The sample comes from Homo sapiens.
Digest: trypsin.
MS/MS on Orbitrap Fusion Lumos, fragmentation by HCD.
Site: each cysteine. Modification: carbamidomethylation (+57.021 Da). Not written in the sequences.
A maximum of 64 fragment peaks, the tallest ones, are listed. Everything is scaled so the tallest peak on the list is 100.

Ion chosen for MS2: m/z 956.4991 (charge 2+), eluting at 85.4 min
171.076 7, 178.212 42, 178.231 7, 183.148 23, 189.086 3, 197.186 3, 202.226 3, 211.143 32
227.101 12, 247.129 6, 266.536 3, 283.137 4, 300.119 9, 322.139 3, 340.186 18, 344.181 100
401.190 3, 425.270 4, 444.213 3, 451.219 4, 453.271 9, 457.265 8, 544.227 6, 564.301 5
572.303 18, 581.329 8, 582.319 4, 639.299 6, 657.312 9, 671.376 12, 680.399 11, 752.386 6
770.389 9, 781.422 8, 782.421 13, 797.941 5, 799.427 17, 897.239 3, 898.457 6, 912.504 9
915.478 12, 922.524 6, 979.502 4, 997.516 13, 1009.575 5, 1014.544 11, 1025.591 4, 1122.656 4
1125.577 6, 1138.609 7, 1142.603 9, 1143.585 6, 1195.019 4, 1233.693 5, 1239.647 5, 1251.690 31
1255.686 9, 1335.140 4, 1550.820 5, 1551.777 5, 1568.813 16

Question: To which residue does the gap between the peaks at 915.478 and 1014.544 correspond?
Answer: The residue mass of valine (V) is 99.068, which matches the gap of 99.066.

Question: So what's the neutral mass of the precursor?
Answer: Take the m/z, subtract 1.00728, multiply what remains by 2, and you get 1910.984 Da.

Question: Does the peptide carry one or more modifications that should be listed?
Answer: Yes, the peptide has a diglycine remnant of ubiquitin on K10.

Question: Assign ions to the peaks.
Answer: 247.129 = y2, 344.181 = y3, 457.265 = y4, 915.478 = y7, 1014.544 = y8, 1142.603 = y9, 1255.686 = y10, 797.941 = y13^2, 189.086 = b2, 544.227 = b5, 657.312 = b6, 770.389 = b7, 898.457 = b8, 997.516 = b9, 1239.647 = b10, 1568.813 = b13, 1125.577 = y9-NH3, 171.076 = b2-H2O, 300.119 = b3-H2O, 639.299 = b6-H2O, 752.386 = b7-H2O, 979.502 = b9-H2O, 1550.820 = b13-H2O, 1551.777 = b13-NH3, 183.148 = LP-CO internal, 211.143 = LP internal, 227.101 = EP internal, 340.186 = PEL internal, 453.271 = PELI internal, 572.303 = K(gg)SEL internal, 581.329 = PELIQ internal, 680.399 = PELIQV internal

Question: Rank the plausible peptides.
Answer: STEPELIQVK(gg)SELPLD [0.99]

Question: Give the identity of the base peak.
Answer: m/z 344.181 is due to y3, that is, the last 3 residues (PLD), charge 1+.

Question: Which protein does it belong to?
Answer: Neutral amino acid transporter B(0) (SLC1A5, Q15758), residues 493 to 508.

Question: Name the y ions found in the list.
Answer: y2, y3, y4, y7, y8, y9, y10 and y13.